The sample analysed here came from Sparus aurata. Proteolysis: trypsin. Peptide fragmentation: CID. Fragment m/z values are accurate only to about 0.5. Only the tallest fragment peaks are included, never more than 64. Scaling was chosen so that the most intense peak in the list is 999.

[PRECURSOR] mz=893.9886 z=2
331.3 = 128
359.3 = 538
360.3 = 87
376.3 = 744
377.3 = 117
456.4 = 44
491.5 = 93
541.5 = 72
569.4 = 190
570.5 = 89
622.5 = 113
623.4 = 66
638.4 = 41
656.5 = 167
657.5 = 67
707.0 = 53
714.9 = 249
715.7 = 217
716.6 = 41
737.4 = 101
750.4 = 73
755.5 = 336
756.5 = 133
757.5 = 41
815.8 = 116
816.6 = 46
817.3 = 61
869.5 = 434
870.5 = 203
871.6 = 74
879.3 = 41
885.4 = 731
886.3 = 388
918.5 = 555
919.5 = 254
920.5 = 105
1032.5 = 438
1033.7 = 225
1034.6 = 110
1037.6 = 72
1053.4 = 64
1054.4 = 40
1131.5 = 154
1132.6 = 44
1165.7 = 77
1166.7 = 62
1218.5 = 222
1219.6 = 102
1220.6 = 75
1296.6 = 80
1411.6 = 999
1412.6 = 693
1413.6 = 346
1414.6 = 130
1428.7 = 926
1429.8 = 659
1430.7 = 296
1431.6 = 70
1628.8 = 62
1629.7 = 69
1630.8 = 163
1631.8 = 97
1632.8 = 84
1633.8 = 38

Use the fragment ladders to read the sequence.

The 2+ precursor at m/z 893.9886 corresponds to a neutral mass of 1785.963 Da.

y ladder, starting at 19.018 for water plus a proton, read from the C-terminus:
y1 376.3: +357.3 = K(+229.16)
y3 622.5: +246.2 = a gap that may be D + M, or F + V, or M(+15.99) + V (this step gives no order)
y4 750.4: +127.9 = Q
y6 918.5: +168.1 = a gap that may be A + P (this step gives no order)
y7 1032.5: +114.0 = N
y8 1131.5: +99.0 = V
y9 1218.5: +87.0 = S
y11 1428.7: +210.2 = a gap that may be L/I + P (this step gives no order)
Subtract the last y ion from the whole peptide (MH+): 358.3 = E with the terminal +229.16

Series: b; read from: N-terminus; start: a proton (1.007):
b1 359.3: +358.3 = E with the terminal +229.16
b2 456.4: +97.1 = P
b3 569.4: +113.0 = L/I
b4 656.5: +87.1 = S
b5 755.5: +99.0 = V
b6 869.5: +114.0 = N
b8 1037.6: +168.1 = a gap that may be A + P (this step gives no order)
b9 1165.7: +128.1 = Q
b10 1296.6: +130.9 = M
b11 1411.6: +115.0 = D
Going from the last b ion to the whole peptide (MH+ minus water): 357.4 = K(+229.16)

What the steps support is [TMT6plex]-EPLSVN<168.1>QMDK[TMT6plex]; they leave the rest open. L = Leu or Ile.

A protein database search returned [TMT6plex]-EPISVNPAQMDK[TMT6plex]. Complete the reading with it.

Gap 168.1 -> PA (168.090)
The whole peptide comes to 1785.970 Da, against 1785.963 measured.

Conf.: firm, 99%
Ions assigned: 376.3 is y1, 622.5 is y3, 750.4 is y4, 918.5 is y6, 1032.5 is y7, 1131.5 is y8, 1218.5 is y9, 1428.7 is y11, 714.9 is y11^2, 359.3 is b1, 456.4 is b2, 569.4 is b3, 656.5 is b4, 755.5 is b5, 869.5 is b6, 1037.6 is b8, 1165.7 is b9, 1296.6 is b10, 1411.6 is b11, 638.4 is b4-H2O, 737.4 is b5-H2O, 331.3 is a1, 885.4 is prec-H2O^2, 360.3 is b1 iso1, 377.3 is y1 iso1, 570.5 is b3 iso1, 657.5 is b4 iso1, 756.5 is b5 iso1, 870.5 is b6 iso1, 919.5 is y6 iso1, 1033.7 is y7 iso1, 1132.6 is y8 iso1, 1166.7 is b9 iso1, 1219.6 is y9 iso1, 1412.6 is b11 iso1, 1429.8 is y11 iso1